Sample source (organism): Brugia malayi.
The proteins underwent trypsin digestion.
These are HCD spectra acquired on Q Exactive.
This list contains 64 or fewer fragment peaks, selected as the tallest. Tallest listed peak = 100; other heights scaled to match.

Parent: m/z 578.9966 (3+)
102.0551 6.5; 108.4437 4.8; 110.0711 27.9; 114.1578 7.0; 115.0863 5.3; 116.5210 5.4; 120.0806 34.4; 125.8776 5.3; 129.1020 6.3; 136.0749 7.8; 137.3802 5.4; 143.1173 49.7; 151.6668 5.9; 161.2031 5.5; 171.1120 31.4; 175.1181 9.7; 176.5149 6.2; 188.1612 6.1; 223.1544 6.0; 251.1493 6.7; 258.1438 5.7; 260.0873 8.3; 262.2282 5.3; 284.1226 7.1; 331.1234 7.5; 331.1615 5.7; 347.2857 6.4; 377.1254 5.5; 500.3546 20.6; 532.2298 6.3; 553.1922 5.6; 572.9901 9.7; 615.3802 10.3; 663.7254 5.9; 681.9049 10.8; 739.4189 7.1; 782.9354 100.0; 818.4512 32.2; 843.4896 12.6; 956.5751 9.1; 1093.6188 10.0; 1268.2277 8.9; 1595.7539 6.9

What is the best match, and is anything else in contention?
1. VASN(+0.98)GVIHIIDDVILR - 0.99

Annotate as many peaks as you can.
| m/z | ion |
|---|---|
| 110.0711 | H immonium |
| 143.1173 | a_2 |
| 171.1120 | b_2 |
| 175.1181 | y_1 |
| 223.1544 | internal-IH-28 |
| 251.1493 | internal-IH |
| 258.1438 | b_3 |
| 260.0873 | internal-SN(+0.98)G |
| 331.1234 | internal-ASN(+0.98)G |
| 500.3546 | y_4 |
| 572.9901 | precursor-18^3+ |
| 615.3802 | y_5 |
| 681.9049 | y_12^2+ |
| 739.4189 | y_13^2+ |
| 782.9354 | y_14^2+ |
| 818.4512 | y_15^2+ |
| 843.4896 | y_7 |
| 956.5751 | y_8 |

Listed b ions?
b2 and b3.

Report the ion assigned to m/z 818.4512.
The identity of the m/z 818.4512 peak is y_15^2+: the last 15 residues (ASNGVIHIIDDVILR), charge 2+.

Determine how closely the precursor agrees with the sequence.
The expected m/z is 578.9965, making the error +0.2 ppm.

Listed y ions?
y1, y4, y5, y7, y8, y12, y13, y14 and y15.